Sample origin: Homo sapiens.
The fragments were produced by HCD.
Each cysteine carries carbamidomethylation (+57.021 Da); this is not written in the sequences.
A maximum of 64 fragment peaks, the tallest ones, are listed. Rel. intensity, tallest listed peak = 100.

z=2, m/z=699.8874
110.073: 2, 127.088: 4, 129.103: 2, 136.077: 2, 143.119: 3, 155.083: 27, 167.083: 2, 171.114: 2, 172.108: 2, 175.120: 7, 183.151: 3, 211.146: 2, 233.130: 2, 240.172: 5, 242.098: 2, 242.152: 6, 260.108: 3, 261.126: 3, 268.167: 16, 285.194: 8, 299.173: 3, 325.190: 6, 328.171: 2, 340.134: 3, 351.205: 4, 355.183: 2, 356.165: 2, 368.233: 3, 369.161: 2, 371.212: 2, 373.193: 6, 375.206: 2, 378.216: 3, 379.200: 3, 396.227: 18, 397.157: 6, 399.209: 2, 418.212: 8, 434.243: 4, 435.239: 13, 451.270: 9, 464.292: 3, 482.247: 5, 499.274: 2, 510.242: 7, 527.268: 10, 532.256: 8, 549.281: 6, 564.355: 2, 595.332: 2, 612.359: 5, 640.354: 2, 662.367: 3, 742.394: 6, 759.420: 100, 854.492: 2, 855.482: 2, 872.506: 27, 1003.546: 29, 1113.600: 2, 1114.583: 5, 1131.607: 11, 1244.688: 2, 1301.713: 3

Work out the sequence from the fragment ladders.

The precursor at m/z 699.8874, charge 2+, has a neutral mass of 1397.760 Da.

y ions: C-terminus first, starting mass water plus a proton (19.018):
y1 175.120: +156.102 = R
y3 435.239: +260.119 = a gap that fits L/I + M(+15.99), or P + Y (order open)
y4 549.281: +114.042 = N
y5 662.367: +113.086 = L/I
y6 759.420: +97.053 = P
y7 872.506: +113.086 = L/I
y8 1003.546: +131.040 = M
y9 1131.607: +128.061 = Q
y10 1244.688: +113.081 = L/I
y11 1301.713: +57.025 = G
From the last y ion to the intact peptide (MH+): 97.05 = P

The b series goes from the N-terminus, and its starting value is a proton (1.007):
b2 155.083: +154.076 = a gap that fits G + P (order open)
b3 268.167: +113.084 = L/I
b4 396.227: +128.060 = Q
b5 527.268: +131.041 = M
b6 640.354: +113.086 = L/I

Reading, N- to C-terminus: PGLQMLPLN<260.119>R (unresolved stretches are given as masses). Read L as L or I.

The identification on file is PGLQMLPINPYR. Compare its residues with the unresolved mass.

260.119 Da is PY, whose residues add up to 260.116.
The peptide's calculated mass is 1397.749 Da.

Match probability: 0.99
Peak labels: 127.088 -> a2, 136.077 -> immonium Y, 143.119 -> internal-GL-CO, 155.083 -> b2, 171.114 -> internal-GL, 175.120 -> y1, 183.151 -> internal-LP-CO, 211.146 -> internal-LP, 233.130 -> internal-PY-CO, 240.172 -> a3, 242.152 -> internal-LQ, 260.108 -> internal-QM, 261.126 -> internal-PY, 268.167 -> b3, 299.173 -> internal-GLQ, 325.190 -> internal-PIN, 368.233 -> a4, 373.193 -> internal-LQM, 378.216 -> b4-H2O, 379.200 -> b4-NH3, 396.227 -> b4, 418.212 -> y3-NH3, 435.239 -> y3, 499.274 -> a5, 510.242 -> b5-NH3, 527.268 -> b5, 532.256 -> y4-NH3, 549.281 -> y4, 612.359 -> a6, 640.354 -> b6, 662.367 -> y5, 742.394 -> y6-NH3, 759.420 -> y6, 855.482 -> y7-NH3, 872.506 -> y7, 1003.546 -> y8, 1114.583 -> y9-NH3, 1131.607 -> y9, 1244.688 -> y10, 1301.713 -> y11